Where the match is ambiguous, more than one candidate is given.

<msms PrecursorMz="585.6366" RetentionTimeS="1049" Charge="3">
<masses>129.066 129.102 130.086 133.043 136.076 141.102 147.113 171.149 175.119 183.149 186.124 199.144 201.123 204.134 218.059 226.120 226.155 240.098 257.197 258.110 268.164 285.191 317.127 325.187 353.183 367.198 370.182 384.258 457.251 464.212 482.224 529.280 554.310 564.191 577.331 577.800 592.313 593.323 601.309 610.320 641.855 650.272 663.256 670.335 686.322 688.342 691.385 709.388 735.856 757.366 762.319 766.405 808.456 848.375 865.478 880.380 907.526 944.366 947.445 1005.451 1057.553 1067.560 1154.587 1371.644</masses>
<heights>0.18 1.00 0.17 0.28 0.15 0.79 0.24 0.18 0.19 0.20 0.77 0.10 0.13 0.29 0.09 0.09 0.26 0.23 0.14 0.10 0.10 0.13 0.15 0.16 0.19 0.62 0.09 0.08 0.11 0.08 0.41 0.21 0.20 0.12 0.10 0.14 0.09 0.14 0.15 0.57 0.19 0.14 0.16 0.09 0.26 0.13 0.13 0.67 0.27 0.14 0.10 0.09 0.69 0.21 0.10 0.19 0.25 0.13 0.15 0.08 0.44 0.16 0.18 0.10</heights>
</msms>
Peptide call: [+57.0215]-KVVGC[+57.0215]SC[+57.0215]VVVKDYGK - 0.65 or K[+57.0215]VVGC[+57.0215]SC[+57.0215]VVVKDYGK - 0.20
From protein: Small ribosomal subunit protein eS12 (RPS12, P25398) | Position in protein: 102-116 | Measured neutral mass: 1753.888 Da
Assigned peaks under the best match: 129.102 (y1-H2O+), 130.086 (y1-NH3+), 133.043 (imm C(cam)), 136.076 (imm Y), 147.113 (y1+), 171.149 (int(VV-CO)), 186.124 (b1+), 199.144 (int(VV)), 204.134 (y2+), 218.059 (int(GC[+57.0215])), 257.197 (a2+), 268.164 (b2-NH3+), 285.191 (b2+), 317.127 (int(VGC[+57.0215])), 367.198 (y3+), 384.258 (b3+), 464.212 (y4-H2O+), 482.224 (y4+), 577.800 (y10++), 592.313 (y5-H2O+), 601.309 (b5+), 610.320 (y5+), 670.335 (b6-H2O+), 686.322 (y12++), 688.342 (b6+), 709.388 (y6+), 735.856 (y13++), 808.456 (y7+), 848.375 (b7+), 907.526 (y8+), 947.445 (b8+), 1067.560 (y9+), 1154.587 (y10+), 1371.644 (y12+)

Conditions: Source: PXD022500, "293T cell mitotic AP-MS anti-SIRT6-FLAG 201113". The sample was obtained from Homo sapiens. Protease: trypsin. The mass spectrometer used was Q Exactive HF, with HCD as the fragmentation method.